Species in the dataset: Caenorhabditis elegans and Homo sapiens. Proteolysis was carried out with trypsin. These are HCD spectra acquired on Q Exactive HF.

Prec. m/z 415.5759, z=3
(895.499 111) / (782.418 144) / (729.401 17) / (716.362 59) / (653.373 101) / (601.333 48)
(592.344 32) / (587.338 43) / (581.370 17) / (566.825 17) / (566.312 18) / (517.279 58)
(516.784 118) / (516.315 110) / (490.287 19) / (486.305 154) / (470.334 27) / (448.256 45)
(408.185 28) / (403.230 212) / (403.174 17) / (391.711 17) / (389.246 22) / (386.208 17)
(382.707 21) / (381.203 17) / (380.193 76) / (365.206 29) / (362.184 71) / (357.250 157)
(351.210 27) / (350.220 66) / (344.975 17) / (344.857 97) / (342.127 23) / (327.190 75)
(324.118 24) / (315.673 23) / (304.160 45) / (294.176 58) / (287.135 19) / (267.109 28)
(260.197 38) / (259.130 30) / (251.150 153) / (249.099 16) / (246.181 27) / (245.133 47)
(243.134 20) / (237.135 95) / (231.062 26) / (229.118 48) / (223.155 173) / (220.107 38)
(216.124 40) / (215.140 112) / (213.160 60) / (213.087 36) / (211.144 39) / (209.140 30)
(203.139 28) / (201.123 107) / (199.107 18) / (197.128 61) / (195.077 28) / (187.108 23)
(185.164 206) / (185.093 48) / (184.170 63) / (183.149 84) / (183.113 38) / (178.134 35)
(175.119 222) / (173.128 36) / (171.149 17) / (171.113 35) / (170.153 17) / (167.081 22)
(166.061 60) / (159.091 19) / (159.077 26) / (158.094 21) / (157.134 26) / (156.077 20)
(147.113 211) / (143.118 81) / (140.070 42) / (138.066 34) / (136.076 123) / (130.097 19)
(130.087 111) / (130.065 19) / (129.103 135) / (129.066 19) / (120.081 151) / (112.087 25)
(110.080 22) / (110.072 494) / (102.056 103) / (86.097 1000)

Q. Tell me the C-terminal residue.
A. Arginine, symbol R.

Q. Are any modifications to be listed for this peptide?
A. The answer is no.

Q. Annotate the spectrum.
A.
175.119	y1 +R
304.160	y2 +E
403.230	y3 +V
516.315	y4 +I
653.373	y5 +H
327.190	y5(2+)
782.418	y6 +E
391.711	y6(2+)
895.499	y7 +L
448.256	y7(2+)
516.784	y8(2+) +H
344.857	y8(3+)
566.312	y9(2+) +V
213.160	b2 +IV
350.220	b3 +H
592.344	b5 +LE
729.401	b6 +H
365.206	b6(2+)
158.094	y1-NH3
287.135	y2-NH3
386.208	y3-NH3
382.707	y6-H2O(2+)
185.164	a2
201.123	int. VE-CO
209.140	int. VH-CO
215.140	int. LE-CO
223.155	int. HL-CO
229.118	int. VE
237.135	int. VH
243.134	int. LE
249.099	int. EH-H2O
251.150	int. HL
267.109	int. EH
362.184	int. HLE-H2O
380.193	int. HLE
86.097	immonium L/I
102.056	immonium E
110.072	immonium H
112.087	immonium R-NH3

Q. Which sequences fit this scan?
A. IVHLEHIVER 99%